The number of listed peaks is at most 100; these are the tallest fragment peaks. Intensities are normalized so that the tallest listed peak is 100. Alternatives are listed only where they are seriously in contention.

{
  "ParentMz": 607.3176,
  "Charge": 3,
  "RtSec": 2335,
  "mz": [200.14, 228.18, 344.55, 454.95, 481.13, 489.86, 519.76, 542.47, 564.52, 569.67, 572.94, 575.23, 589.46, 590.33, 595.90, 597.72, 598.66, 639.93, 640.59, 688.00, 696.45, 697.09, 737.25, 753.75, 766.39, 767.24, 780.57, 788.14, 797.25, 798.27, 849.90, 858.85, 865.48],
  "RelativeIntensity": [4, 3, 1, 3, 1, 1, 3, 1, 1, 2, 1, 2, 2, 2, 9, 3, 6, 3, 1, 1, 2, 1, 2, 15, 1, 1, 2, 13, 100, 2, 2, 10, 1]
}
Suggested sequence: NLSNLEQIKSETAGSTK
Estimated probability: 99%
Precursor mass error: -0.7 ppm | Share of listed intensity explained: 70% | Bond coverage: 4 of 16 | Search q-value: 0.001 | Observed mass: 1818.931 Da
Peak assignments:
454.95 y9(2+)
639.93 y12(2+)
753.75 y14(2+)
797.25 y15(2+)
228.18 b2
788.14 y15-H2O(2+)
200.14 a2

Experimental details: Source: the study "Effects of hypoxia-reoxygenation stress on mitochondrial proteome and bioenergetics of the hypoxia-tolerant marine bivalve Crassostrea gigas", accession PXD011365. Sample source (organism): Magallana gigas. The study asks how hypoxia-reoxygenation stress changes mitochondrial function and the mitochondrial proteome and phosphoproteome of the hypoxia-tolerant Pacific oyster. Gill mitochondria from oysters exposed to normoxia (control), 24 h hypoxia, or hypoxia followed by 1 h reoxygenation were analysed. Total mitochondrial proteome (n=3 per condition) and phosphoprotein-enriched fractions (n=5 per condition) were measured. Recorded for this sample: material: gill mitochondria. Proteins were digested with trypsin. Ions fragmented via CID. Fragment m/z values are accurate only to about 0.5.